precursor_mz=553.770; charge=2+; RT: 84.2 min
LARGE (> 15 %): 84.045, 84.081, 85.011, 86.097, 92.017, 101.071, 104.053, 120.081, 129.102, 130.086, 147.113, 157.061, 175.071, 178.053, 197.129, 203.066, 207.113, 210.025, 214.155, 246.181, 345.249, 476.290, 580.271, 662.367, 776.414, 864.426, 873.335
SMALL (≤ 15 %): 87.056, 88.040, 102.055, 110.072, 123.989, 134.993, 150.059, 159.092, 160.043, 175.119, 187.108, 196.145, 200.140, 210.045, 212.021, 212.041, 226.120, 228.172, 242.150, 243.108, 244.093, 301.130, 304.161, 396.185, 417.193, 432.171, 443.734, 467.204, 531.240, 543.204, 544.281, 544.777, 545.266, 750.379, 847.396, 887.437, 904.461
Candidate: SDQNWMVVK
Conf.: 0.99
Modified residues: none | Calculated mass: 1105.5226 Da | Explained intensity: 43% | Bond coverage: 7 of 8 | Stretches of unproven order: S1-D2
Fragment ions: immonium Q-NH3 = 84.05 | immonium K-NH3 = 84.08 | immonium N = 87.06 | immonium D = 88.04 | immonium Q = 101.07 | immonium M = 104.05 | y1-H2O = 129.10 | y1-NH3 = 130.09 | y1 = 147.11 | immonium W = 159.09 | a2 = 175.07 | b2 = 203.07 | y2-H2O = 228.17 | y2 = 246.18 | y3 = 345.25 | int(WMV) = 417.19 | int(NWM) = 432.17 | y4 = 476.29 | int(NWMV) = 531.24 | y5 = 662.37 | y6 = 776.41 | y7-NH3 = 887.44

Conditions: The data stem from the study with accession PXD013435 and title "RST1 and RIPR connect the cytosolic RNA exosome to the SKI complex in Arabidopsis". Species sampled: Arabidopsis thaliana. Digestion: trypsin. Acquisition was done on Q Exactive.